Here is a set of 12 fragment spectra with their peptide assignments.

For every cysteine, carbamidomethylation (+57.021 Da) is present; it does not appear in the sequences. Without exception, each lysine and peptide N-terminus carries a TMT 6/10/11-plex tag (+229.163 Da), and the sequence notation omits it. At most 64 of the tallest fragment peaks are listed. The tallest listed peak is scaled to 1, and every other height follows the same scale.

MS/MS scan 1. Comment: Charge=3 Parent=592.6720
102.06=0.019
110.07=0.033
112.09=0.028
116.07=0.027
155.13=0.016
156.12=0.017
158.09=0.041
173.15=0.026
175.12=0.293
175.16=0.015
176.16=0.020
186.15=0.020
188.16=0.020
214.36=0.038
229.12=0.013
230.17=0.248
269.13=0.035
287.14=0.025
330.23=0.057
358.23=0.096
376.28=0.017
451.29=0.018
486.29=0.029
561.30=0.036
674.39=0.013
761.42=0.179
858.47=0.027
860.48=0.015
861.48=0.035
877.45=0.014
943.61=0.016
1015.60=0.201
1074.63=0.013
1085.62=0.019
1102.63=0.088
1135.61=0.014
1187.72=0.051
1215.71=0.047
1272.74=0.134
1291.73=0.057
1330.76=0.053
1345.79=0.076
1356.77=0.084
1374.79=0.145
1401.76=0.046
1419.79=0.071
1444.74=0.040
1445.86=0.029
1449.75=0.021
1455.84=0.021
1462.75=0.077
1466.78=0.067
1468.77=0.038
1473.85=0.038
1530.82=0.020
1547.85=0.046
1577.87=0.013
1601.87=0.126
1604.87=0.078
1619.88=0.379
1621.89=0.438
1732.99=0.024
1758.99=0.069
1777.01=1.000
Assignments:
y1 +R	175.12
y5	561.30
y7 +SL	761.42
b1 +Q	358.23
b2 +Q	486.29
b5 +GKD	1015.60
b6 +S	1102.63
b7 +L	1215.71
b8 +G	1272.74
y1-NH3	158.09
y2-NH3	287.14
y11-NH3	1401.76
a1	330.23
a6	1074.63
a7	1187.72
Imm-E	102.06
Imm-R-NH3	112.09
cleaved tag	230.17
Shortlist:
#1 QQGKDSLGTVER | near certain
Bonds covered: 7 of 11

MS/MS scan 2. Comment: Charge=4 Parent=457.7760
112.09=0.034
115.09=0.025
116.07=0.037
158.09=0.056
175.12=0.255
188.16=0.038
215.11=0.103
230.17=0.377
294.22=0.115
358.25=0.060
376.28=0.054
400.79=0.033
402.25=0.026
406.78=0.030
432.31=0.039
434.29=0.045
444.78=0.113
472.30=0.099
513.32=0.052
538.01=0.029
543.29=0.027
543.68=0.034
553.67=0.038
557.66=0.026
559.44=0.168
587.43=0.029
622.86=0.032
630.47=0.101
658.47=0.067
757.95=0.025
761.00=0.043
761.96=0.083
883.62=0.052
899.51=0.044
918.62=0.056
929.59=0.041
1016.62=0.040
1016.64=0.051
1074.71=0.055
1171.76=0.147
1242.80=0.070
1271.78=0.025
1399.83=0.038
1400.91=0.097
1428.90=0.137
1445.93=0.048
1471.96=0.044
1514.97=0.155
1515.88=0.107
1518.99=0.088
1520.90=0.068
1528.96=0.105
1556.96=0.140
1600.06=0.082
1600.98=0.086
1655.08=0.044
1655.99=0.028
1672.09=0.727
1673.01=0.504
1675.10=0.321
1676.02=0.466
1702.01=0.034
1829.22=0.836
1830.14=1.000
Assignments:
y1 +R	175.12
y5	543.29
y8 +SLR	899.51
b4	929.59
b5 +S	1016.62
y1-NH3	158.09
y4-NH3²⁺	215.11
Imm-R-NH3	112.09
cleaved tag	230.17
Shortlist:
#1 VQKDSLRPEAAR | very likely
Bonds covered: 4 of 11

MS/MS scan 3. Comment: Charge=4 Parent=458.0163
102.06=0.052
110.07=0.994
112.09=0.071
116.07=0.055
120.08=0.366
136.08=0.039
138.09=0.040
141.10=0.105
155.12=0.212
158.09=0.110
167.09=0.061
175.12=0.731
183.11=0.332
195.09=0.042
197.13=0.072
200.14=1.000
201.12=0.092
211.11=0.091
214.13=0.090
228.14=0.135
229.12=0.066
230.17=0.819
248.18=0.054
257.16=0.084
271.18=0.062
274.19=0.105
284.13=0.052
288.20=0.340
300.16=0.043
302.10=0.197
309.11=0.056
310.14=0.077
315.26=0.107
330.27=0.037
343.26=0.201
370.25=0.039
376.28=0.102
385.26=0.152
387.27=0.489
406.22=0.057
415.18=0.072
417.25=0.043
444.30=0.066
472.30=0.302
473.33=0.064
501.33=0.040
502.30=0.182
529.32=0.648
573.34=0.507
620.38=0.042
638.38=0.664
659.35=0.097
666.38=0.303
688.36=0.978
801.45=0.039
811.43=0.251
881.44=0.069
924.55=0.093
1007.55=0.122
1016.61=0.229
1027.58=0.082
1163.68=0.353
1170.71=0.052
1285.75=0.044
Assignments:
y1 +R	175.12
y2 +L	288.20
y3 +E	417.25
y5 +NQ	659.35
y6 +K	1016.61
y7 +F	1163.68
b1 +L	343.26
b2 +E	472.30
b3 +G	529.32
b4 +H	666.38
b6 +FK	1170.71
y1-NH3	158.09
y2-NH3	271.18
y7-H2O²⁺	573.34
a1	315.26
a2	444.30
a3	501.33
a4	638.38
internal GH-CO	167.09
internal GH	195.09
Imm-E	102.06
Imm-H	110.07
Imm-R-NH3	112.09
Imm-F	120.08
cleaved tag	230.17
Shortlist:
#1 LEGHFKNQELR | near certain
Bonds covered: 9 of 10

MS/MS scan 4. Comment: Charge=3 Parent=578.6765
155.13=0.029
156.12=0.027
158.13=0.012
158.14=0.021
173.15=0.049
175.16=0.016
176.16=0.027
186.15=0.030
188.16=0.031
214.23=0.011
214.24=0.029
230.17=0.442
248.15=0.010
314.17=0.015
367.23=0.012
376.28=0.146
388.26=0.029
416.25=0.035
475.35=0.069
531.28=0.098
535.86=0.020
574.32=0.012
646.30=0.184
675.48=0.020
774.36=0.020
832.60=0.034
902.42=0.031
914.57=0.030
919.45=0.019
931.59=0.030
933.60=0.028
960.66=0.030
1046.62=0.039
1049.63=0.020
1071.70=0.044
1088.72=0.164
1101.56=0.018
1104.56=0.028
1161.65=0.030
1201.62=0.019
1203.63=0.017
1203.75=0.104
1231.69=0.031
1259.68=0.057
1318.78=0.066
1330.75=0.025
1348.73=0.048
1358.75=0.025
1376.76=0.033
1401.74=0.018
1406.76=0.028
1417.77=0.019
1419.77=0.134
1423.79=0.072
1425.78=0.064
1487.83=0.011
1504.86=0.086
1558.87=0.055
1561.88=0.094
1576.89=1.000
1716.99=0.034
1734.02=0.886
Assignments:
y1 +K	376.28
y2 +V	475.35
y3 +K	832.60
y4 +Q	960.66
y5 +Q	1088.72
y6 +D	1203.75
y7 +D	1318.78
b1 +W	416.25
b2 +D	531.28
b3 +D	646.30
b4 +Q	774.36
b5 +Q	902.42
b6 +K	1259.68
b7 +V	1358.75
y5-NH3	1071.70
a1	388.26
a6	1231.69
a7	1330.75
prec	1734.02
cleaved tag	230.17
Shortlist:
#1 WDDQQKVK | near certain
Bonds covered: 7 of 7

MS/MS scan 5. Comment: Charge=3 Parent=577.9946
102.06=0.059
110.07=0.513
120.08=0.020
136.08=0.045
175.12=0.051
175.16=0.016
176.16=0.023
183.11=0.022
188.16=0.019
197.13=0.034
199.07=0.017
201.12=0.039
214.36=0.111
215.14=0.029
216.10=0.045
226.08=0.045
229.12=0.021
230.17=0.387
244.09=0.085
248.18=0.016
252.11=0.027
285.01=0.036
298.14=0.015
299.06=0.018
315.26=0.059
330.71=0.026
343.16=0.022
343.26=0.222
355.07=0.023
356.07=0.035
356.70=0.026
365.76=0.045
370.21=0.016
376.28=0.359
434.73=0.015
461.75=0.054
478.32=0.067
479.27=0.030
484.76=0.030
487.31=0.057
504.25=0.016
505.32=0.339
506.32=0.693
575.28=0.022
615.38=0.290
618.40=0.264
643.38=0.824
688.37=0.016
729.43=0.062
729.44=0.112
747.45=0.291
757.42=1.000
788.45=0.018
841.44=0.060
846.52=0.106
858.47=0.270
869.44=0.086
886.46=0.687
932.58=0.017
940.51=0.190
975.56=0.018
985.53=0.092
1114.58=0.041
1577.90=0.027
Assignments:
y1 +K	376.28
y2 +E	505.32
y3 +I	618.40
y4 +E	747.45
y5 +V	846.52
y6 +E	975.56
b1 +L	343.26
b2 +Y	506.32
b3 +H	643.38
b4 +N	757.42
b5 +E	886.46
b6 +V	985.53
b7 +E	1114.58
y2-H2O	487.31
y4-H2O	729.44
b4-H2O²⁺	370.21
b5-NH3	869.44
b5-H2O²⁺	434.73
b6-NH3²⁺	484.76
a1	315.26
a2	478.32
a3	615.38
a4	729.43
a5	858.47
internal EV-CO	201.12
internal NE-CO	216.10
internal NE-H2O	226.08
internal EV	229.12
internal NE	244.09
internal HN	252.11
internal NEV	343.16
Imm-E	102.06
Imm-H	110.07
Imm-Y	136.08
cleaved tag	230.17
Shortlist:
#1 LYHNEVEIEK | near certain
Bonds covered: 9 of 9

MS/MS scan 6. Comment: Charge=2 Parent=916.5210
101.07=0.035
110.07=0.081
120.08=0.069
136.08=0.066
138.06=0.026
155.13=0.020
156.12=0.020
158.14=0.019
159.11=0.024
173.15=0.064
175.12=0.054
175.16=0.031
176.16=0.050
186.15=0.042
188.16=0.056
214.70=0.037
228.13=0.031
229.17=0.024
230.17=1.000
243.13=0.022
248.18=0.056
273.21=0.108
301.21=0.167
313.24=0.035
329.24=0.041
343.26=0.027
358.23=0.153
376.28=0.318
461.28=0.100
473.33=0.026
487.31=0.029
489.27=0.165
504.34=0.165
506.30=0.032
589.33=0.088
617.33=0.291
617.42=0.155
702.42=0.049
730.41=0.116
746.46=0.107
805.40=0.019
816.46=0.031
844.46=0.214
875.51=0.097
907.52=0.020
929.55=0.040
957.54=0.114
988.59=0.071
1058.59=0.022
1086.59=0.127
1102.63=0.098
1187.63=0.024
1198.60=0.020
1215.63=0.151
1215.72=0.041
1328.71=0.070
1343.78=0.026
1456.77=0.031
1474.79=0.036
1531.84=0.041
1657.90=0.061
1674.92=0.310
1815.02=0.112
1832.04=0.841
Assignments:
y1 +K	376.28
y2 +Q	504.34
y3 +L	617.42
y4 +E	746.46
y5 +E	875.51
y6 +L	988.59
y7 +N	1102.63
y8 +L	1215.72
y9 +Q	1343.78
y11 +GM	1531.84
b1 +A	301.21
b2 +G	358.23
b3 +M	489.27
b4 +Q	617.33
b5 +L	730.41
b6 +N	844.46
b7 +L	957.54
b8 +E	1086.59
b9 +E	1215.63
b10 +L	1328.71
b11 +Q	1456.77
y2-NH3	487.31
b9-NH3	1198.60
a1	273.21
a3	461.28
a4	589.33
a5	702.42
a6	816.46
a7	929.55
a8	1058.59
a9	1187.63
prec-H2O²⁺	907.52
prec	1832.04
internal LN	228.13
internal LE	243.13
Imm-Q	101.07
cleaved tag	230.17
Shortlist:
#1 AGMQLNLEELQK | near certain
Bonds covered: 11 of 11

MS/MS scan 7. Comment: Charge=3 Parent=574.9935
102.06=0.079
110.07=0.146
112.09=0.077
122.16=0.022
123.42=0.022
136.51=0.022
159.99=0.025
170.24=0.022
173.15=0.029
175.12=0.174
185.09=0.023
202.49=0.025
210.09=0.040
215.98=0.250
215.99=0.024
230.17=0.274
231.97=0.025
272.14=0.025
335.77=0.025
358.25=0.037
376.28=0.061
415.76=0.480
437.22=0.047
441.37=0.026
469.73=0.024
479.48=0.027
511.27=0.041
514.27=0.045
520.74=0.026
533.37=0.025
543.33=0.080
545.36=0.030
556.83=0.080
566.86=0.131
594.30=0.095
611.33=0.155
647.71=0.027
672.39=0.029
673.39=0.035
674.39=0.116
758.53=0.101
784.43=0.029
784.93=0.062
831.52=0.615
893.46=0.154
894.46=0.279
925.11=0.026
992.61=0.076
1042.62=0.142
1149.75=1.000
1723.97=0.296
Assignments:
y1 +R	175.12
y4 +PQN	514.27
y5 +P	611.33
y8 +PNA	893.46
b2²⁺ +KQ	358.25
b3²⁺ +D	415.76
b6²⁺ +PNA	556.83
y2-NH3	272.14
y5-NH3	594.30
Imm-R-NH3	112.09
cleaved tag	230.17
Shortlist:
#1 KQDPNAPPQNR | near certain
Bonds covered: 5 of 10

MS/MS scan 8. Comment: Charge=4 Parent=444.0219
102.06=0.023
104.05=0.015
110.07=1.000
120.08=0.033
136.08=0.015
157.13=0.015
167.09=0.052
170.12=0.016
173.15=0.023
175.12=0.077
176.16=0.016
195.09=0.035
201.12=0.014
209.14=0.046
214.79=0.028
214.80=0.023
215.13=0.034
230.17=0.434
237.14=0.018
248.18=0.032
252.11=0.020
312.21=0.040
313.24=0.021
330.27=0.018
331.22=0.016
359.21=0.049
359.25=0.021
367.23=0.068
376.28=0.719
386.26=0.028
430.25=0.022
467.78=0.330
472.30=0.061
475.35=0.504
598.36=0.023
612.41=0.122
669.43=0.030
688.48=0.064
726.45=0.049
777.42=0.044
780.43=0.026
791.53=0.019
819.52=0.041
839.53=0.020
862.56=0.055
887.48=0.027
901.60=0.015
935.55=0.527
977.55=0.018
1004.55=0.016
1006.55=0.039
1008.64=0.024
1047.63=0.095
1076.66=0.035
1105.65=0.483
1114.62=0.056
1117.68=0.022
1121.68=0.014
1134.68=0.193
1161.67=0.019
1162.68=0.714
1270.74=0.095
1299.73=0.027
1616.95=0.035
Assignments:
y1 +K	376.28
y2 +V	475.35
y3 +H	612.41
y4 +G	669.43
y5 +G	726.45
y6 +L	839.53
b1 +T	331.22
b2 +K	688.48
b3 +M	819.52
b4²⁺ +D	467.78
b5 +L	1047.63
b7 +GG	1161.67
y1-NH3	359.25
a3	791.53
internal GH-CO	167.09
internal GH	195.09
internal HV-CO	209.14
internal HV	237.14
internal GGH	252.11
Imm-M	104.05
Imm-H	110.07
cleaved tag	230.17
Shortlist:
#1 TKMDLGGHVK | near certain
Bonds covered: 9 of 9

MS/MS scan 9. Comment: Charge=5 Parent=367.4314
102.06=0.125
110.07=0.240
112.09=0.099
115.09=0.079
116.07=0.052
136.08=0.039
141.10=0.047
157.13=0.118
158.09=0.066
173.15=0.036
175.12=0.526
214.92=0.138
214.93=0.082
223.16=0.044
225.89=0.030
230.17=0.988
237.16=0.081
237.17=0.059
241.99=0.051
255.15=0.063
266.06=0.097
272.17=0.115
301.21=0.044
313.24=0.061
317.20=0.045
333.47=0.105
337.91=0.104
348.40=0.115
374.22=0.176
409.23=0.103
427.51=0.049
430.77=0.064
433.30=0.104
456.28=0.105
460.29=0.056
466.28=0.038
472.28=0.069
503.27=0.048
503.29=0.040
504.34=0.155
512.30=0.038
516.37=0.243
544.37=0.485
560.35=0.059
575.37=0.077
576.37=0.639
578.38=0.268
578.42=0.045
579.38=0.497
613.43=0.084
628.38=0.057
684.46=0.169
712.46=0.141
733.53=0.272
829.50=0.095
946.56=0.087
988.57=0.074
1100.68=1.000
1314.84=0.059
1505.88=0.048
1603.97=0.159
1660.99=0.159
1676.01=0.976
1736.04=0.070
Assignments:
y1 +R	175.12
y2 +P	272.17
b1 +S	317.20
b2 +G	374.22
b3 +E	503.27
b4²⁺ +K	430.77
y1-NH3	158.09
y2-NH3	255.15
y4-NH3	512.30
Imm-E	102.06
Imm-R-NH3	112.09
cleaved tag	230.17
Shortlist:
#1 SGEKSKTRPR | very likely
Bonds covered: 6 of 9

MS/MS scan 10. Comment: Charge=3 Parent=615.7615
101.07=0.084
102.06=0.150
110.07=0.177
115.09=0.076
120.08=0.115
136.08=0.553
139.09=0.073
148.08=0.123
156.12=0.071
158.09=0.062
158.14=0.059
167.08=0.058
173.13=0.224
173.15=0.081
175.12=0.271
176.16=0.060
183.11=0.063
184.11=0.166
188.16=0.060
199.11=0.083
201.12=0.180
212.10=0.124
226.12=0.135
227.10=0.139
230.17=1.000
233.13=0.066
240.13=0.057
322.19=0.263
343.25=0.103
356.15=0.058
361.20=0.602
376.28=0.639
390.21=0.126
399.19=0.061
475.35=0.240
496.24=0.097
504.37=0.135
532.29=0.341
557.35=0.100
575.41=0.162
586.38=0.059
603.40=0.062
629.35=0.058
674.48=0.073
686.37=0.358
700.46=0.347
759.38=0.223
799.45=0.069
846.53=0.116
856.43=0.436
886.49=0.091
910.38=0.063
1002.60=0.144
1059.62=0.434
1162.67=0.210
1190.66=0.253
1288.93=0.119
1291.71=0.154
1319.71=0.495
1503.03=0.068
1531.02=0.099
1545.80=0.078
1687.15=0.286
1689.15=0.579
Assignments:
y1 +K	376.28
y5	1288.93
y7 +VD	1503.03
b1 +L	343.25
b3 +VD	557.35
cleaved tag	230.17
Shortlist:
#1 LVDVVKKK | very likely
Bonds covered: 3 of 7

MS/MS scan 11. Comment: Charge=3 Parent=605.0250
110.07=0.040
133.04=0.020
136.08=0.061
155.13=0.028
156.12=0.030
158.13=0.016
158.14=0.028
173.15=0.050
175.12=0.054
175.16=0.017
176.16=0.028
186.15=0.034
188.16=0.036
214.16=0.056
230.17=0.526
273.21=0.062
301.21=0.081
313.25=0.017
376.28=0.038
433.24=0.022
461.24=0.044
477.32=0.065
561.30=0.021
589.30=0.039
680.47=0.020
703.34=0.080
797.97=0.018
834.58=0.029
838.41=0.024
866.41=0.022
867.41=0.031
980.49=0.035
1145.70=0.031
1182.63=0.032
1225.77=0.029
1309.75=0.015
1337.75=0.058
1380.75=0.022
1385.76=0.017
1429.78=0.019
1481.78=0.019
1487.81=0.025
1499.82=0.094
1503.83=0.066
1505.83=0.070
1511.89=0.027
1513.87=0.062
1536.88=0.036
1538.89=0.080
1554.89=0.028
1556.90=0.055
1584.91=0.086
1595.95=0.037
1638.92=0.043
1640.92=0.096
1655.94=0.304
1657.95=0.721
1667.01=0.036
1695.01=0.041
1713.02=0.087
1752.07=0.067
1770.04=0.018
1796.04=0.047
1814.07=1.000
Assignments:
y2 +KT	477.32
y3 +K	834.58
b1 +A	301.21
b2 +C	461.24
b3 +Q	589.30
b4 +N	703.34
b5 +Y	866.41
a1	273.21
a2	433.24
a3	561.30
a5	838.41
Imm-C(cam)	133.04
Imm-Y	136.08
cleaved tag	230.17
Shortlist:
#1 ACQNYLKKT | very likely
Bonds covered: 7 of 8

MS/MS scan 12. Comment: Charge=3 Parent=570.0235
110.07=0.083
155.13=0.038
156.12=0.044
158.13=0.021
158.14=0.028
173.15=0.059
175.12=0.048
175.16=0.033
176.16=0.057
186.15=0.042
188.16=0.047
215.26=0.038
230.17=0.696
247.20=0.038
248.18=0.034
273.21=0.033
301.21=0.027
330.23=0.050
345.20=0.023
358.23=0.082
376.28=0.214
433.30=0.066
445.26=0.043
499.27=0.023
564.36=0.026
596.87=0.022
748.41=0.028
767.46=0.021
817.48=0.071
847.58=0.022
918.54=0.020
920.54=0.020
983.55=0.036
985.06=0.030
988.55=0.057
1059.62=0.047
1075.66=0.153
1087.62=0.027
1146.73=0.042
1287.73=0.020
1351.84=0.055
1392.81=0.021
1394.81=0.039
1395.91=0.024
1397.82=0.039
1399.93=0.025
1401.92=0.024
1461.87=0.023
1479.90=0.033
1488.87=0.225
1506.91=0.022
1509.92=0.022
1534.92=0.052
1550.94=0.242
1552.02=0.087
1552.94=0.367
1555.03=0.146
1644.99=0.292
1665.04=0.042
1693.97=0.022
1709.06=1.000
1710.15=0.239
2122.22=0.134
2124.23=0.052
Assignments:
y1 +K	376.28
y3 +NK	847.58
b1 +Q	358.23
b2 +S	445.26
b5 +TTT	748.41
a1	330.23
cleaved tag	230.17
Shortlist:
#1 QSTTTLNKK | very likely
Bonds covered: 5 of 8

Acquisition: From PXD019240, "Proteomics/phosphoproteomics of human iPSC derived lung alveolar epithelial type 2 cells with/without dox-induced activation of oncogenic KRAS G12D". Origin (species): Homo sapiens. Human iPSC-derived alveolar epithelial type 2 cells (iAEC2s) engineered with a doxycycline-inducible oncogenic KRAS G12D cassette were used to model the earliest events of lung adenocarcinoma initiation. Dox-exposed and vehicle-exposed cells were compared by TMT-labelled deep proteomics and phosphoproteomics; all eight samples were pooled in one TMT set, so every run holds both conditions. Cleavage enzyme: trypsin. Spectrometer: Q Exactive HF-X. Fragment m/z values are singly charged equivalents where a charge could be assigned, and as recorded otherwise.